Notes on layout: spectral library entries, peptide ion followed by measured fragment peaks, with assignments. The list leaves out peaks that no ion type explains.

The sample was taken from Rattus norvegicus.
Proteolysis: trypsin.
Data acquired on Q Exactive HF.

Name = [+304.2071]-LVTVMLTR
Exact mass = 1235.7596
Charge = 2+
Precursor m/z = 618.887
158.092 Th / 3 [y1-NH3+];
175.119 Th / 14 [y1+];
259.140 Th / 4 [y2-NH3+];
276.167 Th / 2 [y2+];
305.215 Th / 5 [intact tag];
372.224 Th / 2 [y3-NH3+];
389.251 Th / 1 [y3+];
390.304 Th / 3 [a1+];
418.299 Th / 8 [b1+];
503.265 Th / 1 [y4-NH3+];
517.367 Th / 5 [b2+];
520.291 Th / 2 [y4+];
600.404 Th / 3 [b3-H2O+];
609.882 Th / 2 [precursor-H2O++];
699.472 Th / 3 [b4-H2O+];
717.483 Th / 13 [b4+];
720.407 Th / 5 [y6+];
819.475 Th / 10 [y7+];
848.524 Th / 12 [b5+];
961.608 Th / 3 [b6+];
1236.767 Th / 100 [precursor+]
$$$$
Conf.: high, 99%

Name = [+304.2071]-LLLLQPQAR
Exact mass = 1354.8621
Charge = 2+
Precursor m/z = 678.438
158.092 Th / 2 [y1-NH3+];
175.119 Th / 8 [y1+];
246.156 Th / 1 [y2+];
297.155 Th / 2 [int(PQA)];
305.215 Th / 5 [intact tag];
390.304 Th / 4 [a1+];
418.299 Th / 10 [b1+];
454.241 Th / 9 [y4-NH3+];
471.268 Th / 7 [y4+];
531.383 Th / 9 [b2+];
582.299 Th / 2 [y5-NH3+];
599.326 Th / 3 [y5+];
644.467 Th / 12 [b3+];
712.411 Th / 6 [y6+];
757.551 Th / 9 [b4+];
825.494 Th / 7 [y7+];
885.609 Th / 10 [b5+];
938.578 Th / 14 [y8+];
1355.870 Th / 100 [precursor+]
$$$$
Conf.: high, 99%

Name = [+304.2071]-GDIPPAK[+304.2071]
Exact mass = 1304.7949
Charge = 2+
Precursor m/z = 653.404
266.150 Th / 1 [int(PPA)];
305.215 Th / 15 [intact tag];
358.735 Th / 2 [y4++];
362.236 Th / 3 [b1+];
451.320 Th / 19 [y1+];
477.263 Th / 58 [b2+];
522.357 Th / 4 [y2+];
562.350 Th / 11 [a3+];
590.347 Th / 36 [b3+];
619.410 Th / 19 [y3+];
644.400 Th / 2 [precursor-H2O++];
687.399 Th / 7 [b4+];
698.452 Th / 1 [y4-H2O+];
716.463 Th / 100 [y4+];
829.547 Th / 11 [y5+];
855.490 Th / 4 [b6+];
1305.802 Th / 85 [precursor+]
$$$$
Conf.: high, 99%